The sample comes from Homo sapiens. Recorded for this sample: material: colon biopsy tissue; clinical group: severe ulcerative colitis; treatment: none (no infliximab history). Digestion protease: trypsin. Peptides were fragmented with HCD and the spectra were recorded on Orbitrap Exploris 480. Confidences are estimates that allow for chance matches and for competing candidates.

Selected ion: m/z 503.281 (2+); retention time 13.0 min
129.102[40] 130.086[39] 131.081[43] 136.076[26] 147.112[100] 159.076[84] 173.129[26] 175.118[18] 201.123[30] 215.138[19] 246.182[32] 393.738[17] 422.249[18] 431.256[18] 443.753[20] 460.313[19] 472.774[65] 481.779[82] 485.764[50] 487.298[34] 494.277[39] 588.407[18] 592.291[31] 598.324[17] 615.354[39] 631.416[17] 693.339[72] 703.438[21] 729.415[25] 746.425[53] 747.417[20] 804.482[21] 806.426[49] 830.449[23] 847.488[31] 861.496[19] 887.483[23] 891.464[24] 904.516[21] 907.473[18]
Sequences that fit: {"TGTDK[+43.0058]TLVK": "low", "[+43.0058]-TGTDKTLVK": "very low"}
Localization is not certain.
Observed mass: 1004.547 Da
Peak labels (best match):
129.102 → y1-18
130.086 → y1-17
131.081 → a2
147.112 → y1
159.076 → b2
246.182 → y2
443.753 → y8-18^2
460.313 → y4
494.277 → p-18^2
631.416 → y5
729.415 → y6-17
830.449 → y7-17
847.488 → y7
887.483 → y8-17
904.516 → y8